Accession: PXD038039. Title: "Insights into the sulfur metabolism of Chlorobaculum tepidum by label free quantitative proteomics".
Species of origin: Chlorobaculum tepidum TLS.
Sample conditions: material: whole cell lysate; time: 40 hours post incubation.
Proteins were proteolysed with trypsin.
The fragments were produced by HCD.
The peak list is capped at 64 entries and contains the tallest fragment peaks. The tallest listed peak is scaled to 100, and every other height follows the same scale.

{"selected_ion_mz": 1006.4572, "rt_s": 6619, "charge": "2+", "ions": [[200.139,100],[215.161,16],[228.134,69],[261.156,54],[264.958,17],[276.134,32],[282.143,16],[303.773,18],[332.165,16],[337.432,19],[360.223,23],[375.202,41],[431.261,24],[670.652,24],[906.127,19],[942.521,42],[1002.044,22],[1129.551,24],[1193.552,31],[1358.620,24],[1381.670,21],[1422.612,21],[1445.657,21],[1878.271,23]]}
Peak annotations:
| m/z | ion |
|---|---|
| 261.156 | y2 +NK |
| 360.223 | y3 +V |
| 431.261 | y4 +A |
| 1193.552 | y10 |
| 1422.612 | y12 +DN |
| 228.134 | b2 +NI |
| 375.202 | b3 +F |
| 1129.551 | y10-CH4SO |
| 1358.620 | y12-CH4SO |
| 1445.657 | y13-CH4SO |
| 200.139 | a2 |
| 276.134 | int. FQ |
| 332.165 | int. M[Oxidation]LA |
Candidate: NIFQSDNPEEM[Oxidation]M[Oxidation]LAVNK, high
Modifications: oxidation on M11 and oxidation on M12
Molecular formula: C84H134N22O31S2
Mass error: -1.4 ppm
Intensity explained: 67%
Backbone bonds with an ion: 7 of 16
Source protein: Uncharacterized protein (CT1773, Q8KBL3)
Residues: 255-271
Precursor neutral mass: 2010.900 Da